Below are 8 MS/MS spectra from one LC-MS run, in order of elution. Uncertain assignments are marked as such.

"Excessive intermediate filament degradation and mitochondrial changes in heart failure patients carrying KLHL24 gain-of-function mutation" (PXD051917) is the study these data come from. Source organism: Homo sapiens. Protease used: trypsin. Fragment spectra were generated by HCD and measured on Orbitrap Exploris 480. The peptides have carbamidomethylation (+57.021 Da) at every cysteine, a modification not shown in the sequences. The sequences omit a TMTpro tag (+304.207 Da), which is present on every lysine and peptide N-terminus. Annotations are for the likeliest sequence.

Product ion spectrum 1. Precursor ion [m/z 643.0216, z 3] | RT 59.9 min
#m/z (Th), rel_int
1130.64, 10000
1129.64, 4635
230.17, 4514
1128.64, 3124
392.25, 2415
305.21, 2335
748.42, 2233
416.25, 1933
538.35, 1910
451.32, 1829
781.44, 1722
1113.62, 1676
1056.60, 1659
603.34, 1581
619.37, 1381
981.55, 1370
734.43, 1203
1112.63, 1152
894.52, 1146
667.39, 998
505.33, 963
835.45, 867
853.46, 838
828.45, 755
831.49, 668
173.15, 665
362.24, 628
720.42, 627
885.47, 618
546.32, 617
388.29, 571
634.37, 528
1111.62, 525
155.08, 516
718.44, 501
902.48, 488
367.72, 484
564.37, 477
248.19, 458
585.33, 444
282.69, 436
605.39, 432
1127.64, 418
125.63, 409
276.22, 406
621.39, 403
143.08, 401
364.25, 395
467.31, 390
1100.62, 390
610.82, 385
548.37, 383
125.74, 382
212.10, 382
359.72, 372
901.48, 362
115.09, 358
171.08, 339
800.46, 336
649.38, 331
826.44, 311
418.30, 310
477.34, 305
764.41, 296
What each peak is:
mz,ion
451.32,y1 +K
564.37,y2 +P(ox)
282.69,y2^2
621.39,y3 +G
734.43,y4 +P(ox)
367.72,y4^2
831.49,y5 +P
416.25,y5^2
362.24,b1 +G
546.32,b3 +PS
603.34,b4 +G
828.45,b6 +PQ
885.47,b7 +G
585.33,b4-18
800.46,a6
305.21,cleaved tag
Peptide: GPSGPQGPGGPP(ox)GP(ox)K
Confidence in the match: moderate

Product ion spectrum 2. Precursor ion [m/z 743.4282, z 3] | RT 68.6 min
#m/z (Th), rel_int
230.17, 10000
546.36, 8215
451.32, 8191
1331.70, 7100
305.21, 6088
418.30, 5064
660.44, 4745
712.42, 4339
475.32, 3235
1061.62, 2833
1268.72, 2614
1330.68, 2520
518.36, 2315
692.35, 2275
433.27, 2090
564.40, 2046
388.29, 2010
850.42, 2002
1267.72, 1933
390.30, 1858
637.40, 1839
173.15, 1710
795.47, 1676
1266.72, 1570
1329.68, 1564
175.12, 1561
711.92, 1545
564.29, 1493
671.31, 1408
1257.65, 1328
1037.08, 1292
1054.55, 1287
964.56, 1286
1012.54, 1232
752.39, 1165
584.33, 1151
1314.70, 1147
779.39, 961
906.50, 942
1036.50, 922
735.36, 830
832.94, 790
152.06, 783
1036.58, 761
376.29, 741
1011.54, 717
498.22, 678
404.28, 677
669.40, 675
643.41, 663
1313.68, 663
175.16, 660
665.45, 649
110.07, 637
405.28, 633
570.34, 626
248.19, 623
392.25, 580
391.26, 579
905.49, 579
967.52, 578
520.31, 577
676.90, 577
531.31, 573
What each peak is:
mz,ion
451.32,y1 +K
564.40,y2 +L
964.56,y6
1061.62,y7 +P
531.31,y7^2
392.25,b1 +S
564.29,b3 +GN(deam)
735.36,b5 +GN
584.33,b6^2 +K
832.94,b11^2
305.21,cleaved tag
Peptide: SGN(deam)GNKPPSTDLK
Confidence in the match: high
Mods: deamidation on N3 | Precursor mass error: -0.1 ppm | Taxon: Homo sapiens

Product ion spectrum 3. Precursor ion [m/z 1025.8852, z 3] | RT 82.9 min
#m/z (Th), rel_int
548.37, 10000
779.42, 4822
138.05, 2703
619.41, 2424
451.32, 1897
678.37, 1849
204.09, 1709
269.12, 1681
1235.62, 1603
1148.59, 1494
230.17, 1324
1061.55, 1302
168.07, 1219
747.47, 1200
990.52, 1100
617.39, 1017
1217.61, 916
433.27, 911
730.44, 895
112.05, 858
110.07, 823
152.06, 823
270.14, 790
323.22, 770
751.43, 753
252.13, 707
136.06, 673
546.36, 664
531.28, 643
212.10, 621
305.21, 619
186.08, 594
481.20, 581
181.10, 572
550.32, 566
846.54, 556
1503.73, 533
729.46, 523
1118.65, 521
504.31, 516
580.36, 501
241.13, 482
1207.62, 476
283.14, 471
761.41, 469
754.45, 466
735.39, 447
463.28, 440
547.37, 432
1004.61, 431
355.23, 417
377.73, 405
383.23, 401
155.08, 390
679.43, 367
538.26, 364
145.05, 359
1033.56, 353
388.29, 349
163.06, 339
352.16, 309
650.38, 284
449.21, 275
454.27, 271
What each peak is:
mz,ion
451.32,y1 +K
548.37,y2 +P
619.41,y3 +A
747.47,y4 +Q
846.54,y5 +V
1004.61,y7 +GT
1118.65,y8 +N
463.28,b2 +GT
550.32,b3 +S
678.37,b4 +Q
779.42,b5 +T
990.52,b7 +PN
1061.55,b8 +A
1148.59,b9 +S
1235.62,b10 +S
1503.73,b13 +PGN
729.46,y4-18
730.44,y4-17
761.41,b5-18
1217.61,b10-18
650.38,a4
751.43,a5
1033.56,a8
1207.62,a10
155.08,internal PG
212.10,internal PN
252.13,internal PTA-18
269.12,internal PGN
270.14,internal PTA
283.14,internal PNA
383.23,internal PTAL
454.27,internal PTALA
538.26,internal PGNPTA
305.21,cleaved tag
Peptide: GTSQTPNASSPGNPTALANGTVQAPK picked at isotope +1
Confidence in the match: very high
Mods: only the fixed ones | Taxon: Homo sapiens

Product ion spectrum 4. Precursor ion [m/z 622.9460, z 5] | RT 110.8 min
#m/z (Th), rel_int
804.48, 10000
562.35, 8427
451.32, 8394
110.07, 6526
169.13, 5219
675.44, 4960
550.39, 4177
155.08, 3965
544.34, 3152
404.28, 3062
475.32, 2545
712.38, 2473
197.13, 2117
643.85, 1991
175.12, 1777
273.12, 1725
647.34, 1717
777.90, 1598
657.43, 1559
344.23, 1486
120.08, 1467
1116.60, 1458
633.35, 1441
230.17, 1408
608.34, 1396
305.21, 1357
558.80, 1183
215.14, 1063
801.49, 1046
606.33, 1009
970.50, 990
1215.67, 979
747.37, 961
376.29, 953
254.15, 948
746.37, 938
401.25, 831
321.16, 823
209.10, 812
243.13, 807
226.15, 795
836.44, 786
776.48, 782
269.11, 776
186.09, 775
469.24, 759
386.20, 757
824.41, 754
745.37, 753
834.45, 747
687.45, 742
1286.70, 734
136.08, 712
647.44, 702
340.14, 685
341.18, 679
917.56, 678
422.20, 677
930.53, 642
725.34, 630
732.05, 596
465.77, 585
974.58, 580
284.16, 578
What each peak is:
mz,ion
451.32,y1 +K
550.39,y2 +V
687.45,y3 +H
344.23,y3^2
801.49,y5 +GG
401.25,y5^2
930.53,y6 +E
465.77,y6^2
1116.60,y8 +GE
558.80,y8^2
1215.67,y9 +V
608.34,y9^2
1286.70,y10 +A
643.85,y10^2
712.38,y11^2 +H
777.90,y12^2 +M
834.45,y13^2 +I
970.50,y16^2 +SGQ
647.34,y16^3
404.28,b1 +V
475.32,b2 +A
562.35,b3 +S
675.44,b4 +I
804.48,b5 +E
917.56,b6 +I
974.58,b7 +G
544.34,b3-18
657.43,b4-18
376.29,a1
647.44,a4
776.48,a5
155.08,internal GP
169.13,internal PV-28
186.09,internal GQ
197.13,internal PV
209.10,internal HA
215.14,internal IE-28
243.13,internal IE
254.15,internal GPV
269.11,internal MH
273.12,internal SGQ
284.16,internal PVS
340.14,internal MHA
341.18,internal GPVS
386.20,internal SGQI
469.24,internal PVSGQ
110.07,immonium H
305.21,cleaved tag
Peptide: VASIEIGPVSGQIMHAVGEEGGHVK picked at isotope +1
Confidence in the match: very high
Mods: only the fixed ones | Taxon: Homo sapiens

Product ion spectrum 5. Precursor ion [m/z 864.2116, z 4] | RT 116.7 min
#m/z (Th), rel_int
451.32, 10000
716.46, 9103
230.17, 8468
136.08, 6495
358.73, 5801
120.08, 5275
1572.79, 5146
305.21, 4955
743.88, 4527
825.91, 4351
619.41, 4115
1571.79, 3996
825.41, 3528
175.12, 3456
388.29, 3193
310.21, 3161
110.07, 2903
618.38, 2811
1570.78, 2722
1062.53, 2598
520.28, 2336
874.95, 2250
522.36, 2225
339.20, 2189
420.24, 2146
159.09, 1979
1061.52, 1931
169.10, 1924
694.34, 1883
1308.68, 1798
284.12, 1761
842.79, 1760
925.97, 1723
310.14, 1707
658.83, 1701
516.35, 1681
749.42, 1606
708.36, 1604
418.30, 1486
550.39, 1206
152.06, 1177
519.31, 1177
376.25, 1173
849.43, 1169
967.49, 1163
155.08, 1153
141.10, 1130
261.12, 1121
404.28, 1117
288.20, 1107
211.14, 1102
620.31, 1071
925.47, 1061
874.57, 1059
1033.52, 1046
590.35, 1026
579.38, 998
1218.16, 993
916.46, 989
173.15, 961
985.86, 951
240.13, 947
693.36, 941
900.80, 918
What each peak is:
mz,ion
451.32,y1 +K
522.36,y2 +A
619.41,y3 +P
310.21,y3^2
716.46,y4 +P
358.73,y4^2
658.83,b8^2
694.34,b9^2 +A
743.88,b10^2 +V
825.41,b11^2 +Y
874.95,b12^2 +V
925.47,b13^2 +T
1061.52,b16^2 +TNG
916.46,b13-18^2
141.10,internal PA-28
169.10,internal PA
120.08,immonium F
136.08,immonium Y
305.21,cleaved tag
825.91,b11^2 isotope
925.97,b13^2 isotope
Peptide: FYDRSDIDAVYVTTNGIIATSEPPAK picked at isotope +2
Confidence in the match: high
Mods: only the fixed ones | Taxon: Homo sapiens

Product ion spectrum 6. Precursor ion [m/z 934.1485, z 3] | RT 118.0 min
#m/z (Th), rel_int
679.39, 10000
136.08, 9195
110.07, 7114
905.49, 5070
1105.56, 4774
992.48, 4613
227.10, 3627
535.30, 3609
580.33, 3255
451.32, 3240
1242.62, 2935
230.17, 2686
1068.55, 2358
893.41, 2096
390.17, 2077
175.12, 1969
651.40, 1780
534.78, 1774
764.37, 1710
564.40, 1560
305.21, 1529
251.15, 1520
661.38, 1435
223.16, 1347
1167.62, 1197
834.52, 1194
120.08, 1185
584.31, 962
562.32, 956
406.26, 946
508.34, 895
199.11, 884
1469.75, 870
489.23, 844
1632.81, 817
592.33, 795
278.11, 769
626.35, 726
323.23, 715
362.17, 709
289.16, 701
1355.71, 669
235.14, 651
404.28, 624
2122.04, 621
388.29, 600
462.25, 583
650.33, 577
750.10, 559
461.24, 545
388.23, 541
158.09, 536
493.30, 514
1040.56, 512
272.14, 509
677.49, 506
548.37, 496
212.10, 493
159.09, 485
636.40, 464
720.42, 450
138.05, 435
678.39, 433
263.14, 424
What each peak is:
mz,ion
175.12,y1 +R
289.16,y3 +GG
388.23,y4 +V
535.30,y5 +F
650.33,y6 +D
764.37,y7 +N
893.41,y8 +E
992.48,y9 +V
1105.56,y10 +L
1242.62,y11 +H
1355.71,y12 +L
1469.75,y13 +N
1632.81,y14 +Y
406.26,b1 +T
493.30,b2 +S
580.33,b3 +S
679.39,b4 +V
905.49,b6 +PE
1068.55,b7 +Y
1167.62,b8 +V
158.09,y1-17
272.14,y3-17
562.32,b3-18
661.38,b4-18
651.40,a4
1040.56,a7
199.11,internal PE-28
223.16,internal LH-28
227.10,internal PE
235.14,internal YV-28
251.15,internal LH
263.14,internal YV
278.11,internal YN
362.17,internal DFV
390.17,internal PEY
489.23,internal VPEY
110.07,immonium H
120.08,immonium F
136.08,immonium Y
305.21,cleaved tag
Peptide: TSSVPEYVYNLHLVENDFVGGR picked at isotope +1
Confidence in the match: very high
Mods: only the fixed ones | Taxon: Homo sapiens

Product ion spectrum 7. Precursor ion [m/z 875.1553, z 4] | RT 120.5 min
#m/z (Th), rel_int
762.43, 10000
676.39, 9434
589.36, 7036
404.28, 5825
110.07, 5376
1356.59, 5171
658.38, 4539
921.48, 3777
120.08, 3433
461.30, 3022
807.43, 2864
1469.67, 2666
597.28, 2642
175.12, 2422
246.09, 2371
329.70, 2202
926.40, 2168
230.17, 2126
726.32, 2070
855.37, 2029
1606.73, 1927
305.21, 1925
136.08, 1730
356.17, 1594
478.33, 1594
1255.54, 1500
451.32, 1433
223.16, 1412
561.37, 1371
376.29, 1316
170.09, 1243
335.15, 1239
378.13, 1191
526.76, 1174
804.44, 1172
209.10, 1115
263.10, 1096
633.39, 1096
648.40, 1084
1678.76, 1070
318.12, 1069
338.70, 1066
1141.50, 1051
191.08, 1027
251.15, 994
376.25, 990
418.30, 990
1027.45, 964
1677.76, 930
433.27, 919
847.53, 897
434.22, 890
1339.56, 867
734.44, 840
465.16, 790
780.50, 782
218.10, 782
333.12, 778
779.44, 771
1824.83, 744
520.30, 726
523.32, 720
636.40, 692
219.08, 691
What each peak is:
mz,ion
175.12,y1 +R
335.15,y2 +C
434.22,y3 +V
597.28,y4 +Y
726.32,y5 +E
855.37,y6 +E
926.40,y7 +A
1027.45,y8 +T
1141.50,y9 +N
1255.54,y10 +N
1356.59,y11 +T
1469.67,y12 +I
1606.73,y13 +H
1677.76,y14 +A
1824.83,y15 +F
404.28,b1 +V
461.30,b2 +G
589.36,b3 +Q
676.39,b4 +S
807.43,b5 +M
921.48,b6 +N
318.12,y2-17
1339.56,y11-17
658.38,b4-18
376.29,a1
561.37,a3
648.40,a4
779.44,a5
191.08,internal SM-28
209.10,internal AH
218.10,internal MN-28
219.08,internal SM
223.16,internal HI-28
246.09,internal MN
251.15,internal HI
263.10,internal DF
333.12,internal SMN
356.17,internal FAH
378.13,internal DFD
465.16,internal SDFD
110.07,immonium H
120.08,immonium F
136.08,immonium Y
305.21,cleaved tag
1678.76,y14 isotope
Peptide: VGQSMNMGSDFDVFAHITNNTAEEYVCR picked at isotope +1
Confidence in the match: very high
Mods: only the fixed ones | Taxon: Homo sapiens

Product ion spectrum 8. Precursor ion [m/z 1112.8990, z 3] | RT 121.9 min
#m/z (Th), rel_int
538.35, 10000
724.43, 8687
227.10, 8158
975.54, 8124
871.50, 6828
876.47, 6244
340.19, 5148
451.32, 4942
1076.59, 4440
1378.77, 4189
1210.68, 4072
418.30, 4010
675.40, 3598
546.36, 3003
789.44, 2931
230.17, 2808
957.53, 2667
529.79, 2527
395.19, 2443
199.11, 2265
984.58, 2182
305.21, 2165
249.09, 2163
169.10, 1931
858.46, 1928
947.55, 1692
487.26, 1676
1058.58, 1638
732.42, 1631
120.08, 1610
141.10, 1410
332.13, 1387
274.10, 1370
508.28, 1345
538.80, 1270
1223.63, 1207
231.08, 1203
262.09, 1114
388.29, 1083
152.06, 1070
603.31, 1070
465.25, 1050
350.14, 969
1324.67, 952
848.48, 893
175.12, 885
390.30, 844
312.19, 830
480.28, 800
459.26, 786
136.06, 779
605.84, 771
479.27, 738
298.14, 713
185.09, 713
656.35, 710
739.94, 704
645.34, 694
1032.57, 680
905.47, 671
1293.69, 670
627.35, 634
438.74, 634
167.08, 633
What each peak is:
mz,ion
451.32,y1 +K
538.35,y2 +S
724.43,y3 +W
871.50,y4 +F
984.58,y5 +I
1210.68,y7 +PE
605.84,y7^2
1378.77,y9 +PA
418.30,b1 +L
546.36,b2 +Q
675.40,b3 +E
732.42,b4 +G
789.44,b5 +G
876.47,b6 +S
975.54,b7 +V
1076.59,b8 +T
1223.63,b9 +M(ox)
1324.67,b10 +T
858.46,b6-18
957.53,b7-18
1058.58,b8-18
390.30,a1
848.48,a6
947.55,a7
141.10,internal PA-28
169.10,internal PA
199.11,internal PE-28
227.10,internal PE
231.08,internal TM(ox)-18
249.09,internal TM(ox)
262.09,internal TC
274.10,internal SEG
298.14,internal APE
332.13,internal TM(ox)T-18
340.19,internal PEI
350.14,internal TM(ox)T
395.19,internal PAPE
487.26,internal PEIF
508.28,internal PAPEI
120.08,immonium F
305.21,cleaved tag
Peptide: LQEGGSVTM(ox)TCSSEGLPAPEIFWSK picked at isotope +1
Confidence in the match: very high
Mods: oxidation on M9 | Taxon: Homo sapiens